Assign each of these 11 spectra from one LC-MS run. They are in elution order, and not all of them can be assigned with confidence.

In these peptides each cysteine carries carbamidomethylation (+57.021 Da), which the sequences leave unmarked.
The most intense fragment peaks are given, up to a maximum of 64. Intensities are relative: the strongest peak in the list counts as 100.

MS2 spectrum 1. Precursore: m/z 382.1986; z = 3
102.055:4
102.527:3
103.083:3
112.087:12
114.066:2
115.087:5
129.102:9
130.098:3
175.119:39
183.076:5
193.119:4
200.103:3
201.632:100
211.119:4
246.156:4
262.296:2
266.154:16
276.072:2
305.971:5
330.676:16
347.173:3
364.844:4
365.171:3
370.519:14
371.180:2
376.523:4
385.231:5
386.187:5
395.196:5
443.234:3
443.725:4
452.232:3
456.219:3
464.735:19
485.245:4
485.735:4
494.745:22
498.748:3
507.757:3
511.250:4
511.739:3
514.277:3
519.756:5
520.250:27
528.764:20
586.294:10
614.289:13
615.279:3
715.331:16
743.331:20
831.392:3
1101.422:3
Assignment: AQREEEARR (0.90)
Error: -0.4 ppm
Intensity explained: 64%
What each peak is:
102.055:4 <immonium E>
102.527:3 <?>
103.083:3 <?>
112.087:12 <immonium R-NH3>
114.066:2 <?>
115.087:5 <?>
129.102:9 <?>
130.098:3 <?>
175.119:39 <y1>
183.076:5 <b2-NH3>
193.119:4 <y3-NH3(2+)>
200.103:3 <b2>
201.632:100 <y3(2+)>
211.119:4 <?>
246.156:4 <?>
262.296:2 <?>
266.154:16 <y4(2+)>
276.072:2 <?>
305.971:5 <?>
330.676:16 <y5(2+)>
347.173:3 <?>
364.844:4 <?>
365.171:3 <?>
370.519:14 <?>
371.180:2 <?>
376.523:4 <p-NH3(3+)>
385.231:5 <y3-NH3>
386.187:5 <y6-H2O(2+)>
395.196:5 <y6(2+)>
443.234:3 <?>
443.725:4 <?>
452.232:3 <?>
456.219:3 <?>
464.735:19 <y7-NH3(2+)>
485.245:4 <b4>
485.735:4 <b8(2+)>
494.745:22 <?>
498.748:3 <?>
507.757:3 <?>
511.250:4 <?>
511.739:3 <?>
514.277:3 <y4-NH3>
519.756:5 <?>
520.250:27 <?>
528.764:20 <y8-NH3(2+)>
586.294:10 <a5>
614.289:13 <b5>
615.279:3 <?>
715.331:16 <?>
743.331:20 <b6>
831.392:3 <?>
1101.422:3 <?>

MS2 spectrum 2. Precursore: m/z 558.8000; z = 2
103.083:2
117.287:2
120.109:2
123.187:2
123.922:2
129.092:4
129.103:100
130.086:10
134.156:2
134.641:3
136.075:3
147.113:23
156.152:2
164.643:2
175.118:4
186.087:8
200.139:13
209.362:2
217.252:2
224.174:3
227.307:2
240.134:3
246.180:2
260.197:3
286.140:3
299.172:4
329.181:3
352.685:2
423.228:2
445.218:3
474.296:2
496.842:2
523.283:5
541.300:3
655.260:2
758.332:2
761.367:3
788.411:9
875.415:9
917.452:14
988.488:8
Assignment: KAEEAVNEVK (0.90) / AKEAQDDLVK (0.05)
The fragments do not clearly separate these candidates.
Error: +2.9 ppm
Intensity explained: 65%
What each peak is for the leading candidate:
103.083:2 <?>
117.287:2 <?>
120.109:2 <?>
123.187:2 <?>
123.922:2 <?>
129.092:4 <?>
129.103:100 <y1-H2O>
130.086:10 <y1-NH3>
134.156:2 <?>
134.641:3 <?>
136.075:3 <?>
147.113:23 <y1>
156.152:2 <?>
164.643:2 <?>
175.118:4 <?>
186.087:8 <?>
200.139:13 <b2>
209.362:2 <?>
217.252:2 <?>
224.174:3 <?>
227.307:2 <?>
240.134:3 <?>
246.180:2 <y2>
260.197:3 <?>
286.140:3 <?>
299.172:4 <?>
329.181:3 <b3>
352.685:2 <?>
423.228:2 <?>
445.218:3 <?>
474.296:2 <?>
496.842:2 <?>
523.283:5 <?>
541.300:3 <?>
655.260:2 <?>
758.332:2 <?>
761.367:3 <?>
788.411:9 <y7>
875.415:9 <?>
917.452:14 <y8>
988.488:8 <y9>

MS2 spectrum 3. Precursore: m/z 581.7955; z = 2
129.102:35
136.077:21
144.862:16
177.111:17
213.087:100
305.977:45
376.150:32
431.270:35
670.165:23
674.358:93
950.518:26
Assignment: PDYLGADQRK (0.90)
Error: -1.2 ppm
Intensity explained: 71%
Protein: 26S proteasome regulatory subunit 7 (PSMC2, P35998)
What each peak is:
129.102:35 <y1-H2O>
136.077:21 <immonium Y>
144.862:16 <?>
177.111:17 <?>
213.087:100 <b2>
305.977:45 <?>
376.150:32 <b3>
431.270:35 <y3>
670.165:23 <?>
674.358:93 <y6>
950.518:26 <?>

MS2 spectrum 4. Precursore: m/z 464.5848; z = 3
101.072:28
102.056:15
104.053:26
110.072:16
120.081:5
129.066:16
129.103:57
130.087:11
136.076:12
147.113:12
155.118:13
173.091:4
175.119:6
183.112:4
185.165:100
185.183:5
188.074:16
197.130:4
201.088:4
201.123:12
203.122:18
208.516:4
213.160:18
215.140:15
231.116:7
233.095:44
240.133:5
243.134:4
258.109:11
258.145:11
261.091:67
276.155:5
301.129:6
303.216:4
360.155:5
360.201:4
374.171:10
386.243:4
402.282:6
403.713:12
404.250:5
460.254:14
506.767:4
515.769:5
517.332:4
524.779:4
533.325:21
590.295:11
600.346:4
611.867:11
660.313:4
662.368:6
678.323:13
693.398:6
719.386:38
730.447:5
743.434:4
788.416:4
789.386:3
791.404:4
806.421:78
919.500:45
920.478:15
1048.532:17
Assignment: LVMELSGEMVRK (0.99)
Error: +1.0 ppm
Intensity explained: 73%
Protein: NADH dehydrogenase [ubiquinone] iron-sulfur protein 2, mitochondrial (NDUFS2, O75306)
What each peak is:
101.072:28 <?>
102.056:15 <immonium E>
104.053:26 <immonium M>
110.072:16 <?>
120.081:5 <?>
129.066:16 <?>
129.103:57 <y1-H2O>
130.087:11 <y1-NH3>
136.076:12 <?>
147.113:12 <y1>
155.118:13 <?>
173.091:4 <?>
175.119:6 <?>
183.112:4 <internal-LS-H2O>
185.165:100 <a2>
185.183:5 <?>
188.074:16 <?>
197.130:4 <?>
201.088:4 <?>
201.123:12 <internal-LS>
203.122:18 <internal-VM-CO>
208.516:4 <?>
213.160:18 <b2>
215.140:15 <internal-EL-CO>
231.116:7 <internal-VM>
233.095:44 <internal-ME-CO>
240.133:5 <internal-LSG-H2O>
243.134:4 <internal-EL>
258.109:11 <?>
258.145:11 <internal-LSG>
261.091:67 <internal-ME>
276.155:5 <?>
301.129:6 <?>
303.216:4 <y2>
360.155:5 <?>
360.201:4 <y6(2+)>
374.171:10 <?>
386.243:4 <?>
402.282:6 <y3>
403.713:12 <y7(2+)>
404.250:5 <?>
460.254:14 <y8(2+)>
506.767:4 <?>
515.769:5 <y9-H2O(2+)>
517.332:4 <?>
524.779:4 <y9(2+)>
533.325:21 <y4>
590.295:11 <y10(2+)>
600.346:4 <?>
611.867:11 <?>
660.313:4 <?>
662.368:6 <y5>
678.323:13 <?>
693.398:6 <?>
719.386:38 <y6>
730.447:5 <?>
743.434:4 <?>
788.416:4 <y7-H2O>
789.386:3 <y7-NH3>
791.404:4 <?>
806.421:78 <y7>
919.500:45 <y8>
920.478:15 <?>
1048.532:17 <y9>

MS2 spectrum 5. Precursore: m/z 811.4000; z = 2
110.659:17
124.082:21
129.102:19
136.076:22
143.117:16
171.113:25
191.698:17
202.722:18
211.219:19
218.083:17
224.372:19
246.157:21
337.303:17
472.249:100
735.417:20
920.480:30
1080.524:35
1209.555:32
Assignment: AVLEECTSFIPEAR (0.90)
Error: +2.3 ppm
Intensity explained: 56%
Protein: UMP-CMP kinase 2, mitochondrial (CMPK2, Q5EBM0)
What each peak is:
110.659:17 <?>
124.082:21 <?>
129.102:19 <?>
136.076:22 <?>
143.117:16 <a2>
171.113:25 <b2>
191.698:17 <?>
202.722:18 <?>
211.219:19 <?>
218.083:17 <?>
224.372:19 <?>
246.157:21 <y2>
337.303:17 <?>
472.249:100 <y4>
735.417:20 <?>
920.480:30 <y8>
1080.524:35 <y9>
1209.555:32 <y10>

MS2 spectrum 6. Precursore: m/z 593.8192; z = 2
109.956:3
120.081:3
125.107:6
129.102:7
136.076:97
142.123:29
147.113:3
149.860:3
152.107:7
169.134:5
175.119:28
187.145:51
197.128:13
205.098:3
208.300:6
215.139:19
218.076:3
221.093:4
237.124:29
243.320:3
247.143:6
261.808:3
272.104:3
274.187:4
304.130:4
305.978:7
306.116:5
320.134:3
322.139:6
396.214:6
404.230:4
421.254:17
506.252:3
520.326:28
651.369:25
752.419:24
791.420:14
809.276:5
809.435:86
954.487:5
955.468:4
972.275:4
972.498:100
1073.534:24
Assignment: LTYGTMVFVR (0.99)
Error: +1.9 ppm
Intensity explained: 80%
Protein: Peroxisomal acyl-coenzyme A oxidase 1 (ACOX1, Q15067)
What each peak is:
109.956:3 <?>
120.081:3 <immonium F>
125.107:6 <?>
129.102:7 <?>
136.076:97 <immonium Y>
142.123:29 <?>
147.113:3 <?>
149.860:3 <?>
152.107:7 <?>
169.134:5 <?>
175.119:28 <y1>
187.145:51 <a2>
197.128:13 <b2-H2O>
205.098:3 <?>
208.300:6 <?>
215.139:19 <b2>
218.076:3 <?>
221.093:4 <internal-YG>
237.124:29 <?>
243.320:3 <?>
247.143:6 <internal-VF>
261.808:3 <?>
272.104:3 <?>
274.187:4 <y2>
304.130:4 <internal-TYG-H2O>
305.978:7 <?>
306.116:5 <?>
320.134:3 <?>
322.139:6 <internal-TYG>
396.214:6 <y7-H2O(2+)>
404.230:4 <y3-NH3>
421.254:17 <y3>
506.252:3 <?>
520.326:28 <y4>
651.369:25 <y5>
752.419:24 <y6>
791.420:14 <y7-H2O>
809.276:5 <?>
809.435:86 <y7>
954.487:5 <y8-H2O>
955.468:4 <y8-NH3>
972.275:4 <?>
972.498:100 <y8>
1073.534:24 <y9>

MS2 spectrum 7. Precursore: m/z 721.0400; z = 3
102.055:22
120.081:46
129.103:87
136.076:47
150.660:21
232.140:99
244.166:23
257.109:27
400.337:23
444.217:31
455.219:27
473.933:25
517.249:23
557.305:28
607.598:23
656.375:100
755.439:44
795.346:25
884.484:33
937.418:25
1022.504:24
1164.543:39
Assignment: YGTMRDNVLNLEVVLPDGR (0.90)
Error: -0.7 ppm
Intensity explained: 56%
Protein: Probable D-lactate dehydrogenase, mitochondrial (LDHD, Q86WU2)
What each peak is:
102.055:22 <immonium E>
120.081:46 <?>
129.103:87 <?>
136.076:47 <immonium Y>
150.660:21 <?>
232.140:99 <y2>
244.166:23 <?>
257.109:27 <?>
400.337:23 <?>
444.217:31 <y4>
455.219:27 <?>
473.933:25 <?>
517.249:23 <?>
557.305:28 <y5>
607.598:23 <?>
656.375:100 <y6>
755.439:44 <y7>
795.346:25 <?>
884.484:33 <y8>
937.418:25 <b8>
1022.504:24 <?>
1164.543:39 <b10>

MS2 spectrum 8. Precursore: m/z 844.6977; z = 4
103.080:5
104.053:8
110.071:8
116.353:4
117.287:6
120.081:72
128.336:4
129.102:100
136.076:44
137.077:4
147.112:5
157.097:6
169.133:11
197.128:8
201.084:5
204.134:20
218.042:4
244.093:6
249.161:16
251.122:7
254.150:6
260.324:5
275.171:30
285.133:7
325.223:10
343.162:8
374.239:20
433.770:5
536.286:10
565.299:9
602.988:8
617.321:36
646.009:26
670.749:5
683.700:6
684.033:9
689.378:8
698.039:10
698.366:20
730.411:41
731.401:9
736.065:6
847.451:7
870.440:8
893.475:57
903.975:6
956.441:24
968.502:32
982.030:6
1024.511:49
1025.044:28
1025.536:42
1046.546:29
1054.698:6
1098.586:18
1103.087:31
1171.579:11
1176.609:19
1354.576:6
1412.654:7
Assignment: GVPVKVTNVKDGTTHQTSLELFMYLNEVAGK (0.90)
Error: +2.2 ppm
Intensity explained: 62%
Protein: Argininosuccinate synthase (ASS1, P00966)
What each peak is:
103.080:5 <?>
104.053:8 <immonium M>
110.071:8 <immonium H>
116.353:4 <?>
117.287:6 <?>
120.081:72 <immonium F>
128.336:4 <?>
129.102:100 <a2>
136.076:44 <immonium Y>
137.077:4 <immonium Y+i>
147.112:5 <y1>
157.097:6 <b2>
169.133:11 <internal-VP-CO>
197.128:8 <internal-VP>
201.084:5 <?>
204.134:20 <y2>
218.042:4 <?>
244.093:6 <internal-NE>
249.161:16 <?>
251.122:7 <?>
254.150:6 <b3>
260.324:5 <?>
275.171:30 <y3>
285.133:7 <?>
325.223:10 <internal-PVK>
343.162:8 <internal-NEV>
374.239:20 <y4>
433.770:5 <?>
536.286:10 <?>
565.299:9 <?>
602.988:8 <?>
617.321:36 <y6>
646.009:26 <?>
670.749:5 <?>
683.700:6 <?>
684.033:9 <?>
689.378:8 <?>
698.039:10 <b20(3+)>
698.366:20 <?>
730.411:41 <y7>
731.401:9 <?>
736.065:6 <?>
847.451:7 <?>
870.440:8 <?>
893.475:57 <y8>
903.975:6 <?>
956.441:24 <?>
968.502:32 <?>
982.030:6 <b19(2+)>
1024.511:49 <y9>
1025.044:28 <?>
1025.536:42 <?>
1046.546:29 <b20(2+)>
1054.698:6 <?>
1098.586:18 <?>
1103.087:31 <b21(2+)>
1171.579:11 <y10>
1176.609:19 <?>
1354.576:6 <?>
1412.654:7 <?>

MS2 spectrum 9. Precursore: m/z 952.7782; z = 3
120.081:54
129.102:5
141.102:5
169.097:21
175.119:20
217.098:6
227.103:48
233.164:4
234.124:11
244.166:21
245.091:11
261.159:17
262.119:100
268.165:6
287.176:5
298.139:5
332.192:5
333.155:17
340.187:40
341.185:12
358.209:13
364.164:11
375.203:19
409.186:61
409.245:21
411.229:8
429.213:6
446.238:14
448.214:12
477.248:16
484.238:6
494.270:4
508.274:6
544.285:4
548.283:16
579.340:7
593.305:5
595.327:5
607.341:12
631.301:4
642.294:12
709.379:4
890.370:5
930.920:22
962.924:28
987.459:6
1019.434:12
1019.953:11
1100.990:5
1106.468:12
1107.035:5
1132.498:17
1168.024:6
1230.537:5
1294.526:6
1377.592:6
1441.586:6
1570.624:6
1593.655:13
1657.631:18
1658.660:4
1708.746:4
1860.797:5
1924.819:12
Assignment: FNFLAPELPAVSEFSTSETM(ox)GHSADR (0.99)
Error: +1.9 ppm
Intensity explained: 71%
Protein: Trifunctional enzyme subunit beta, mitochondrial (HADHB, P55084)
What each peak is:
120.081:54 <immonium F>
129.102:5 <?>
141.102:5 <internal-AP-CO>
169.097:21 <internal-AP>
175.119:20 <y1>
217.098:6 <?>
227.103:48 <internal-PE>
233.164:4 <internal-FL-CO>
234.124:11 <a2>
244.166:21 <?>
245.091:11 <b2-NH3>
261.159:17 <internal-FL>
262.119:100 <b2>
268.165:6 <internal-PAV>
287.176:5 <?>
298.139:5 <internal-APE>
332.192:5 <?>
333.155:17 <?>
340.187:40 <internal-PEL>
341.185:12 <?>
358.209:13 <?>
364.164:11 <?>
375.203:19 <internal-NFL>
409.186:61 <b3>
409.245:21 <?>
411.229:8 <?>
429.213:6 <?>
446.238:14 <internal-NFLA>
448.214:12 <y4>
477.248:16 <?>
484.238:6 <internal-PAVSE>
494.270:4 <?>
508.274:6 <internal-PELPA>
544.285:4 <?>
548.283:16 <?>
579.340:7 <?>
593.305:5 <b5>
595.327:5 <?>
607.341:12 <internal-PELPAV>
631.301:4 <?>
642.294:12 <y6>
709.379:4 <?>
890.370:5 <y8>
930.920:22 <y18-CH4SO(2+)>
962.924:28 <y18(2+)>
987.459:6 <?>
1019.434:12 <y9>
1019.953:11 <?>
1100.990:5 <?>
1106.468:12 <y10>
1107.035:5 <?>
1132.498:17 <y21(2+)>
1168.024:6 <y22(2+)>
1230.537:5 <y12-CH4SO>
1294.526:6 <y12>
1377.592:6 <y13-CH4SO>
1441.586:6 <y13>
1570.624:6 <y14>
1593.655:13 <?>
1657.631:18 <?>
1658.660:4 <?>
1708.746:4 <?>
1860.797:5 <?>
1924.819:12 <y18>

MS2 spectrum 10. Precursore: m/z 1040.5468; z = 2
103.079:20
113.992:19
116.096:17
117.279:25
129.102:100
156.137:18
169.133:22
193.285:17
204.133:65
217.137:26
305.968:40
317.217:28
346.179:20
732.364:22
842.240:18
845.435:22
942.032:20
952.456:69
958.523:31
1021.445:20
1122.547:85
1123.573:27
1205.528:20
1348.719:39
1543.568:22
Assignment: IMTEKELLAVACEQFLGK (0.90)
Error: +2.2 ppm
Intensity explained: 63%
Protein: Flotillin-2 (FLOT2, Q14254)
What each peak is:
103.079:20 <?>
113.992:19 <?>
116.096:17 <?>
117.279:25 <?>
129.102:100 <y1-H2O>
156.137:18 <?>
169.133:22 <?>
193.285:17 <?>
204.133:65 <y2>
217.137:26 <a2>
305.968:40 <?>
317.217:28 <y3>
346.179:20 <b3>
732.364:22 <b6>
842.240:18 <?>
845.435:22 <b7>
942.032:20 <?>
952.456:69 <y8>
958.523:31 <b8>
1021.445:20 <?>
1122.547:85 <y10>
1123.573:27 <?>
1205.528:20 <?>
1348.719:39 <y12>
1543.568:22 <?>

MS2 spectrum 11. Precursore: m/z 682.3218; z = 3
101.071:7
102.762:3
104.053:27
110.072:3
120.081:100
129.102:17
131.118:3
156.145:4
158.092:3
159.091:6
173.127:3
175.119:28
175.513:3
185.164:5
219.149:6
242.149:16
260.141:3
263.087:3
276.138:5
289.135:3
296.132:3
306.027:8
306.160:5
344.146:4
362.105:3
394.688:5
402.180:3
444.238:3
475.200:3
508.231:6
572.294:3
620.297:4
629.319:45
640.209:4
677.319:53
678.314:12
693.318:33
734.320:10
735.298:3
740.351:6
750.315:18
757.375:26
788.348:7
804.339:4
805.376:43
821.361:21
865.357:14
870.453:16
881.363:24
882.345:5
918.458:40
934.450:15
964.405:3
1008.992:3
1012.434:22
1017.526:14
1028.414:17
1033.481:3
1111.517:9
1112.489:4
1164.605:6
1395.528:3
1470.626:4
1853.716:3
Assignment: M(ox)KIDDMMFVLQGQWMR (0.65) / MKIDDM(ox)MFVLQGQWMR (0.20) / MKIDDMM(ox)FVLQGQWMR (0.15)
The fragments leave the site open.
Protein: Cytochrome b-c1 complex subunit 1, mitochondrial (UQCRC1, P31930)
What each peak is for the leading candidate:
101.071:7 <immonium Q>
102.762:3 <?>
104.053:27 <immonium M>
110.072:3 <?>
120.081:100 <immonium F>
129.102:17 <?>
131.118:3 <?>
156.145:4 <?>
158.092:3 <y1-NH3>
159.091:6 <immonium W>
173.127:3 <?>
175.119:28 <y1>
175.513:3 <?>
185.164:5 <?>
219.149:6 <?>
242.149:16 <internal-LQ>
260.141:3 <?>
263.087:3 <internal-MM>
276.138:5 <b2>
289.135:3 <y2-NH3>
296.132:3 <?>
306.027:8 <?>
306.160:5 <y2>
344.146:4 <internal-IDD>
362.105:3 <internal-DDM>
394.688:5 <?>
402.180:3 <?>
444.238:3 <?>
475.200:3 <?>
508.231:6 <?>
572.294:3 <?>
620.297:4 <y4>
629.319:45 <?>
640.209:4 <?>
677.319:53 <y5>
678.314:12 <?>
693.318:33 <?>
734.320:10 <?>
735.298:3 <?>
740.351:6 <?>
750.315:18 <b6>
757.375:26 <?>
788.348:7 <y6-NH3>
804.339:4 <?>
805.376:43 <y6>
821.361:21 <?>
865.357:14 <?>
870.453:16 <?>
881.363:24 <b7>
882.345:5 <?>
918.458:40 <y7>
934.450:15 <?>
964.405:3 <?>
1008.992:3 <?>
1012.434:22 <?>
1017.526:14 <y8>
1028.414:17 <b8>
1033.481:3 <?>
1111.517:9 <?>
1112.489:4 <?>
1164.605:6 <y9>
1395.528:3 <?>
1470.626:4 <?>
1853.716:3 <?>

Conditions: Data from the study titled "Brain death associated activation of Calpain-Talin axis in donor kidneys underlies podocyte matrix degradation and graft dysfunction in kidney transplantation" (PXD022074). The material is from Homo sapiens. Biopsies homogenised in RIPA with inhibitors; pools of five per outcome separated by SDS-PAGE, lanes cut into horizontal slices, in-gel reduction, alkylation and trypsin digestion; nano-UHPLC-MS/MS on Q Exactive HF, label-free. The sample: run type: fraction series; material: kidney cortex biopsy, pooled; fraction: gel slice 14. Proteins were cut into peptides with trypsin. Measurements were performed with Q Exactive HF as the instrument.